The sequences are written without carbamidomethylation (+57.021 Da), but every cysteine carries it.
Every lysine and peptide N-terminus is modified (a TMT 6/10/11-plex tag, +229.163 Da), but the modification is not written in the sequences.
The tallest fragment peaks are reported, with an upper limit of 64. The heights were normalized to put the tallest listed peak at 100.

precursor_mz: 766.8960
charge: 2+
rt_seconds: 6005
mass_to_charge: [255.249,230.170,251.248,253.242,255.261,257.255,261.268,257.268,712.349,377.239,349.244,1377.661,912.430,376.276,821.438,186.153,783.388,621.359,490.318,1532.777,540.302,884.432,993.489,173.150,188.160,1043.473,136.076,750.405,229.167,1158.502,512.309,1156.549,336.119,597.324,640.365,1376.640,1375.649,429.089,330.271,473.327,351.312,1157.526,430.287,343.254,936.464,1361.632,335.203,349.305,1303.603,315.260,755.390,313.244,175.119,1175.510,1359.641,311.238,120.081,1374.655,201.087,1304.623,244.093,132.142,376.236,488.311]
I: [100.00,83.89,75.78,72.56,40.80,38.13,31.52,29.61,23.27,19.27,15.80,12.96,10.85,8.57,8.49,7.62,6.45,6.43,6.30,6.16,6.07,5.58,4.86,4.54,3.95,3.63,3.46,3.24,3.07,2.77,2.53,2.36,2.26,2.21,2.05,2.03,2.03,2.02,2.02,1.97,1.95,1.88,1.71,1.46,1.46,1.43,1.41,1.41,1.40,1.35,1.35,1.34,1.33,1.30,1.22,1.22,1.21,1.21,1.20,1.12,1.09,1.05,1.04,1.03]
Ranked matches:
1. FYGDAEMNK (firm)
PTMs: only the fixed ones
Molecular formula: C63[13C]8H107N13[15N]2O20S
Mass error: +1.8 ppm
Share of listed intensity explained: 33%
Organism: Cyprinodon variegatus
Neutral mass: 1531.777 Da
Order not shown by the fragments: none
Assigned peaks: 230.170 tag ion, 712.349 b4+, 377.239 b1+, 349.244 a1+, 912.430 b6+, 376.276 y1+, 821.438 y5+, 783.388 b5+, 621.359 y3+, 490.318 y2+, 1532.777 p+, 540.302 b2+, 884.432 a6+, 993.489 y7+, 1043.473 b7+, 136.076 imm. Y, 750.405 y4+, 512.309 a2+, 1156.549 y8+, 597.324 b3+, 936.464 y6+, 755.390 a5+, 120.081 imm. F

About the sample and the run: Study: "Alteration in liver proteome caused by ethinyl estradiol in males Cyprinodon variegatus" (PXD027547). Sample from Cyprinodon variegatus. Recorded for this sample: run type: fraction series; material: liver; sex: male; TMT mix: 5 ethinyl estradiol 100 ng/L pools and 5 solvent control (DMSO) pools; time: 7 days exposure. Protein cleavage by trypsin. MS/MS acquired on LTQ Orbitrap Elite.